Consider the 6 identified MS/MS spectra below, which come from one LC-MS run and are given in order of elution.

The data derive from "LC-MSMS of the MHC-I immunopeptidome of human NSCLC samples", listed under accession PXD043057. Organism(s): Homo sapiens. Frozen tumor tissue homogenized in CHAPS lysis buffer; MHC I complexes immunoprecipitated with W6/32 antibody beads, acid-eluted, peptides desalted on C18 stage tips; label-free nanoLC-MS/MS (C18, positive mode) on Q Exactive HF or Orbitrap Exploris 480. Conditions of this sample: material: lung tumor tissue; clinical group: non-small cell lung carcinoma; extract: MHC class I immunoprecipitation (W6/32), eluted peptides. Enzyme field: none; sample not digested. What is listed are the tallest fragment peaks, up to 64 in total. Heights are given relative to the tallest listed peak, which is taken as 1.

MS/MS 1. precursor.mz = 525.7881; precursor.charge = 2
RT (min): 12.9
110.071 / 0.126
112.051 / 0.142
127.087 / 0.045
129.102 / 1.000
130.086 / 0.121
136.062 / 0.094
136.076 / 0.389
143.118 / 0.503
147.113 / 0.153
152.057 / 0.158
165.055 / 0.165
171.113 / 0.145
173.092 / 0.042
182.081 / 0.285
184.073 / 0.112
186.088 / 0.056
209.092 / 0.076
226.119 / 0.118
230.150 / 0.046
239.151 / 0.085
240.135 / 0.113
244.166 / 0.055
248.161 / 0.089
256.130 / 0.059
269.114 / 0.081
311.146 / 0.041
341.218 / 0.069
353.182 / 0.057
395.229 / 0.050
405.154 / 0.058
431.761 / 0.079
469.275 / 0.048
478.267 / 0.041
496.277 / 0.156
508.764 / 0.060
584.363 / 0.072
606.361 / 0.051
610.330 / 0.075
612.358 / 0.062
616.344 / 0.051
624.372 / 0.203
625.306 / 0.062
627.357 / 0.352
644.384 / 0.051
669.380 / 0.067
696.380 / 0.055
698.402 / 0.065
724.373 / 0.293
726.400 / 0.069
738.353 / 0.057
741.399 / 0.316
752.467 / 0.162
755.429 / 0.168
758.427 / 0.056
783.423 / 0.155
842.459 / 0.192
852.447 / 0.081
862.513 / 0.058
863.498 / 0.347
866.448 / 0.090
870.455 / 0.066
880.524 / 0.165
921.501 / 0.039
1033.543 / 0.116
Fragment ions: 182.081 -> y1 +Y | 627.357 -> b6 | 741.399 -> b7 +N | 610.330 -> b6-NH3 | 724.373 -> b7-NH3 | 136.076 -> Y immonium
Proposed peptides: {"KVRAGDNKY": 0.90}
Probably co-isolated: AVQKKTFTK (2+, m/z 525.82): 147.113 -> y1 | 171.113 -> b2 | 248.161 -> y2 | 395.229 -> y3 | 496.277 -> y4 | 624.372 -> y5 | 752.467 -> y6 | 880.524 -> y7

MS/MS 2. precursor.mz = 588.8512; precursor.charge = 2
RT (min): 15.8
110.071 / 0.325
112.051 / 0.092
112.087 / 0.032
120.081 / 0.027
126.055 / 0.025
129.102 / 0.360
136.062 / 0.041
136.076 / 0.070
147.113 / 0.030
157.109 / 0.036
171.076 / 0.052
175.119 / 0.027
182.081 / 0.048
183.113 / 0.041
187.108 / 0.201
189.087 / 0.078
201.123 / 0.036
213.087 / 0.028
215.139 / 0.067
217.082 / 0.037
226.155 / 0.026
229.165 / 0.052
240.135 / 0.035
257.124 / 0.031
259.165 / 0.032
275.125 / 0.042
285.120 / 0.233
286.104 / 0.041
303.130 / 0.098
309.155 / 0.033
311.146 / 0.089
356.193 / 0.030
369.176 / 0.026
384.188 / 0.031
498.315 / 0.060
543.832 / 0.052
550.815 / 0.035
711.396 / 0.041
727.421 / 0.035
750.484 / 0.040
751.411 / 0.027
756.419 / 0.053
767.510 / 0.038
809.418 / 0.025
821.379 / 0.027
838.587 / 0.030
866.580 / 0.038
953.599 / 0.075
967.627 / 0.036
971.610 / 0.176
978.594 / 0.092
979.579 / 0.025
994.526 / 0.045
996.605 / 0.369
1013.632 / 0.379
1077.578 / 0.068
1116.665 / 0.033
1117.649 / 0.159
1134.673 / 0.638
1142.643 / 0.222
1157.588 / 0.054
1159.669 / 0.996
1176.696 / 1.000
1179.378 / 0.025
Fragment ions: 182.081 -> y1 +Y | 751.411 -> y6 | 767.510 -> b6 | 866.580 -> b7 +V | 498.315 -> b8^2 +E | 750.484 -> b6-NH3 | 978.594 -> b8-NH3 | 838.587 -> a7 | 1176.696 -> precursor | 112.087 -> R-NH3 immonium | 136.076 -> Y immonium
Proposed peptides: {"RIRKGRVEY": 0.90}

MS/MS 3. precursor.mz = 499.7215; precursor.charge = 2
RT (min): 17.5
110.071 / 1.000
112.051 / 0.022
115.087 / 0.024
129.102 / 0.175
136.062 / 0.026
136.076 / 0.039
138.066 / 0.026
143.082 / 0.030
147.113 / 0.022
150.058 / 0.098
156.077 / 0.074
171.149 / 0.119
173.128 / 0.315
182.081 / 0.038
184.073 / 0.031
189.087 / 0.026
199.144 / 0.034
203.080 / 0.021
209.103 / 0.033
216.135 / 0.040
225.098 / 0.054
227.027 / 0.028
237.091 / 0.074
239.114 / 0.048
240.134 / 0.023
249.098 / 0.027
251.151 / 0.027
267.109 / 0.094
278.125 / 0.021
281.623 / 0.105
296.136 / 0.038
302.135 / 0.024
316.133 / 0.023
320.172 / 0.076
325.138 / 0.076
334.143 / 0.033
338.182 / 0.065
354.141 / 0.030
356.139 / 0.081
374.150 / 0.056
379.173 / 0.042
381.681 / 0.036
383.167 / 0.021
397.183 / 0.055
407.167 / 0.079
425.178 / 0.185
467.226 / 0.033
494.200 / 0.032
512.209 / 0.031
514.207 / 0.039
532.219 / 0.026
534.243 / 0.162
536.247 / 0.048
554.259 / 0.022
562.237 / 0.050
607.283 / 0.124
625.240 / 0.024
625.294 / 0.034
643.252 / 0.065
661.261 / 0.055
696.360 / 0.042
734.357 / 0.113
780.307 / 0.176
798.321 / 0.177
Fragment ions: 150.058 -> y1 +M | 237.091 -> y2 +S | 374.150 -> y3 +H | 532.219 -> y5 +SA | 661.261 -> y6 +E | 798.321 -> y7 +H | 338.182 -> b3 +SLH | 467.226 -> b4 +E | 554.259 -> b5 +S | 625.294 -> b6 +A | 381.681 -> b7^2 +H | 356.139 -> y3-H2O | 514.207 -> y5-H2O | 643.252 -> y6-H2O | 780.307 -> y7-H2O | 320.172 -> b3-H2O | 536.247 -> b5-H2O | 607.283 -> b6-H2O | 173.128 -> a2 | 209.103 -> AH internal | 225.098 -> HS internal | 239.114 -> HE-CO internal | 249.098 -> HE-H2O internal | 251.151 -> LH internal | 267.109 -> HE internal | 278.125 -> SAH-H2O internal | 296.136 -> SAH internal | 354.141 -> HES internal | 383.167 -> SAHS internal | 425.178 -> HESA internal | 110.071 -> H immonium
Proposed peptides: {"SLHESAHSM": 0.99}

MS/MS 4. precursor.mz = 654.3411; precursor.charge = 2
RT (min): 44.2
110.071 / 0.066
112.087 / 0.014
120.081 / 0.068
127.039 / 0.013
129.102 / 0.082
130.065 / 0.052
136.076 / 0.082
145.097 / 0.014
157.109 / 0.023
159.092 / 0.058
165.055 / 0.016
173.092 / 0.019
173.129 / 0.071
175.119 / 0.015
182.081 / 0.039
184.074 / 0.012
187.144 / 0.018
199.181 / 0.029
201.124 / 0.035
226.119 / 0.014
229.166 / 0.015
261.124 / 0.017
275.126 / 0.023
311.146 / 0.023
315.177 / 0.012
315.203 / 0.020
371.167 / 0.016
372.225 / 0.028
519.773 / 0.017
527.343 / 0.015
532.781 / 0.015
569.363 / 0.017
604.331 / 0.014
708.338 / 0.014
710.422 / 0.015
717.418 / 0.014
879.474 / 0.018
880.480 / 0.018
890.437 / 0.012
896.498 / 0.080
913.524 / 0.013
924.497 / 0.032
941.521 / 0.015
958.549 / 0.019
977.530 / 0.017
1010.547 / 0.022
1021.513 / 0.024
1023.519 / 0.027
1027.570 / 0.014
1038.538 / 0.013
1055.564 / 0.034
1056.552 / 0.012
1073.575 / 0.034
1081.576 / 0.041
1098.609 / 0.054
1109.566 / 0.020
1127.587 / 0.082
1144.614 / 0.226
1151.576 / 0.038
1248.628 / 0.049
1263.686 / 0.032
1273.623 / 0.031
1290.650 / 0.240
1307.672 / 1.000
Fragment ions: 182.081 -> y1 +Y | 1023.519 -> y7 | 1151.576 -> y8 +Q | 569.363 -> b4 | 941.521 -> b6 +WW | 1055.564 -> b7 +N | 924.497 -> b6-NH3 | 1038.538 -> b7-NH3 | 519.773 -> b7-NH3^2 | 1109.566 -> b8-NH3 | 913.524 -> a6 | 1027.570 -> a7 | 1307.672 -> precursor | 112.087 -> R-NH3 immonium | 136.076 -> Y immonium | 159.092 -> W immonium
Proposed peptides: {"RQKRWWNAY": 0.90}

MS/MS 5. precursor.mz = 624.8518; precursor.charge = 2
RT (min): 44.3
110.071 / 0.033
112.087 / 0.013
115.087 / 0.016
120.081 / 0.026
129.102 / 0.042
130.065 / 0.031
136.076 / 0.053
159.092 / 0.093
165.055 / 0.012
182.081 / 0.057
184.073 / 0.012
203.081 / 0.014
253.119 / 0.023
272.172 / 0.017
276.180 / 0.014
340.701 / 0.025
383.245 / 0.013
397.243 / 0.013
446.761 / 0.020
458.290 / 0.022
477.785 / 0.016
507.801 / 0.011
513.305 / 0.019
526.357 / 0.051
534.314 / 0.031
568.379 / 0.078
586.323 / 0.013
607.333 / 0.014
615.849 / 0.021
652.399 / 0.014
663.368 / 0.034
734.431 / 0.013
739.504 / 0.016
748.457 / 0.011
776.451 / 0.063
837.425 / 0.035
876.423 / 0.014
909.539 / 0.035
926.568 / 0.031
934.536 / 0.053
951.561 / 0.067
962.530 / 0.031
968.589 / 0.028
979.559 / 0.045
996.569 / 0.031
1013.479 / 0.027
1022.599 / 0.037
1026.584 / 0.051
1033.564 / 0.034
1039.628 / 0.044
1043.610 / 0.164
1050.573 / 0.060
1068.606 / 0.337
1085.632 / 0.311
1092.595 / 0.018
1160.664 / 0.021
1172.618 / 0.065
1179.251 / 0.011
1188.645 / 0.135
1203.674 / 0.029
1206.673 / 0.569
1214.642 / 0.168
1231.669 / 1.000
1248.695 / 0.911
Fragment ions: 182.081 -> y1 +Y | 253.119 -> y2 +A | 837.425 -> y6 | 1092.595 -> y8 +VR | 568.379 -> b4 | 534.314 -> b8^2 | 276.180 -> b4-NH3^2 | 340.701 -> b5-NH3^2 | 397.243 -> b6-NH3^2 | 979.559 -> b7-NH3 | 615.849 -> precursor-H2O^2 | 1248.695 -> precursor | 112.087 -> R-NH3 immonium | 136.076 -> Y immonium | 159.092 -> W immonium
Proposed peptides: {"RVRRELWAY": 0.90}

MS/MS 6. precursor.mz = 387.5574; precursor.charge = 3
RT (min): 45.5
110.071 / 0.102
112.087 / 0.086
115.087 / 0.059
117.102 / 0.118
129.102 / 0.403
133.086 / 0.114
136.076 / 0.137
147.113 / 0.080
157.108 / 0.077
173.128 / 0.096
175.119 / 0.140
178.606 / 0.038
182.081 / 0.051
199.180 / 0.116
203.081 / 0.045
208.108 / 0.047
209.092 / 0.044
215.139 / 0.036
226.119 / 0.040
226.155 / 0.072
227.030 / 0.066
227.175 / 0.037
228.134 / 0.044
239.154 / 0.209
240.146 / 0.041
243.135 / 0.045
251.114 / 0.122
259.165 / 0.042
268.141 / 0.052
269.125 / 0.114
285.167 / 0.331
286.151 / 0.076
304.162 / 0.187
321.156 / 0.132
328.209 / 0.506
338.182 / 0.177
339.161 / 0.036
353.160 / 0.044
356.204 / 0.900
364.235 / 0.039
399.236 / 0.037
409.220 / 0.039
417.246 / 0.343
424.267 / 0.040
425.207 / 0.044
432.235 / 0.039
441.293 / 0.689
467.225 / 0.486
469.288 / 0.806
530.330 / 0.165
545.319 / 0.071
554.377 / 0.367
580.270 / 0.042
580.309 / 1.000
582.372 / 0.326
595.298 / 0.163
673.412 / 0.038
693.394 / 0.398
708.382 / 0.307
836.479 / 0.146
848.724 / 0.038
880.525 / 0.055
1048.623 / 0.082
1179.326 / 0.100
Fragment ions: 182.081 -> y1 +Y | 338.182 -> y2 +R | 409.220 -> y3 +A | 595.298 -> y4 +W | 708.382 -> y5 +L | 836.479 -> y6 +K | 228.134 -> b2 +VQ | 321.156 -> y2-NH3 | 112.087 -> R-NH3 immonium | 136.076 -> Y immonium
Proposed peptides: {"VQPKLWARY": 0.90}
Probably co-isolated: RQALLIERY (3+, m/z 387.90): 285.167 -> b2 | 356.204 -> b3 | 467.225 -> y3 | 469.288 -> b4 | 580.309 -> y4 | 582.372 -> b5 | 693.394 -> y5